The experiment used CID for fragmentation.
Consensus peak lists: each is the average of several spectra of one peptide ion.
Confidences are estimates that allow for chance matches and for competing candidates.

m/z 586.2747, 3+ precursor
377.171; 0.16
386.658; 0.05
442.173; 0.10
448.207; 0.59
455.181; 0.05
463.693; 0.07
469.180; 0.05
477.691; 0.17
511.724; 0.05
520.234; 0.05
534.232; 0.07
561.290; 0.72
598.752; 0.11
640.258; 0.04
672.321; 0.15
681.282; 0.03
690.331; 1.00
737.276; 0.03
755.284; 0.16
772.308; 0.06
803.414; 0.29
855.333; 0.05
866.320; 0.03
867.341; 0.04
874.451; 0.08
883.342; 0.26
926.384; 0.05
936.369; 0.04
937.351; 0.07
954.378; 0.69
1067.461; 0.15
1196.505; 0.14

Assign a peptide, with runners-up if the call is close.
SDVNHSDQALEIASDR [99%]

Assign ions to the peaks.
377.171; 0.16 y(3)
386.658; 0.05 ?
442.173; 0.10 b(8)(2+)
448.207; 0.59 y(4)
455.181; 0.05 ?
463.693; 0.07 ?
469.180; 0.05 b(9)-NH3(2+)
477.691; 0.17 b(9)(2+)
511.724; 0.05 ?
520.234; 0.05 ?
534.232; 0.07 b(10)(2+)
561.290; 0.72 y(5)
598.752; 0.11 b(11)(2+)
640.258; 0.04 b(6)
672.321; 0.15 y(6)-H2O
681.282; 0.03 ?
690.331; 1.00 y(6)
737.276; 0.03 b(7)-H2O
755.284; 0.16 b(7)
772.308; 0.06 ?
803.414; 0.29 y(7)
855.333; 0.05 ?
866.320; 0.03 b(8)-NH3
867.341; 0.04 ?
874.451; 0.08 y(8)
883.342; 0.26 b(8)
926.384; 0.05 a(9)
936.369; 0.04 b(9)-H2O
937.351; 0.07 b(9)-NH3
954.378; 0.69 b(9)
1067.461; 0.15 b(10)
1196.505; 0.14 b(11)

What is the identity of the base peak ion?
m/z 690.331, ion y(6), the last 6 residues (EIASDR), charge 1+.

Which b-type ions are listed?
b6, b7, b8, b9, b10 and b11.

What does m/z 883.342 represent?
At m/z 883.342 the ion is b(8), which denotes the first 8 residues (SDVNHSDQ), charge 1+.